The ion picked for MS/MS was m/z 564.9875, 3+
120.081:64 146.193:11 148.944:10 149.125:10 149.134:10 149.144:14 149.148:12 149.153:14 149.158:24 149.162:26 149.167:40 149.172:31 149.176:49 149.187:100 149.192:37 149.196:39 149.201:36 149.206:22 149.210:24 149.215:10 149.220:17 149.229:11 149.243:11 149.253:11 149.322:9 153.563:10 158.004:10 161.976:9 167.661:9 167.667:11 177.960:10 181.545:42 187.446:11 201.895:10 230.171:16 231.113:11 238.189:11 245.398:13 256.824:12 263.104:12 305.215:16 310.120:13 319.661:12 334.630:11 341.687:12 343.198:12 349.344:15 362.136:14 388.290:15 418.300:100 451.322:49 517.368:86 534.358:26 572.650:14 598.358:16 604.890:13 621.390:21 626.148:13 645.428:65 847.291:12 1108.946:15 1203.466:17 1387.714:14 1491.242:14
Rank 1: [TMTpro]-LVQFDTSM[Oxidation]K[TMTpro]
Estimated confidence: high, 99%
Mods: a TMTpro tag on the N-terminus, oxidation on M8 and a TMTpro tag on K9
Elemental formula: C63[13C]14H127N13[15N]4O22S
Monoisotopic mass: 1691.9413 Da
Precursor mass error: -0.4 ppm
Matched intensity: 32%
Cleavages seen: 6 of 8
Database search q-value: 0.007
Protein's organism: Mus musculus
Neutral mass: 1691.941 Da
Peak identities:
| m/z | ion |
|---|---|
| 451.322 | y1 +K[TMTpro] |
| 598.358 | y2 +M[Oxidation] |
| 343.198 | y3(2+) +S |
| 418.300 | b1 +[TMTpro]-L |
| 517.368 | b2 +V |
| 645.428 | b3 +Q |
| 534.358 | y2-CH4SO |
| 621.390 | y3-CH4SO |
| 120.081 | immonium F |
| 305.215 | tag ion |

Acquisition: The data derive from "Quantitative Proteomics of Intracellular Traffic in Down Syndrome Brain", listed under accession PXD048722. Organism: Mus musculus. The sample: strain: Ts65Dn x B6C3F1 offspring; material: cerebral cortex synaptic fraction; extract: Triton-insoluble synaptic fraction. Digestion was done with trypsin. Data were collected on Orbitrap Fusion.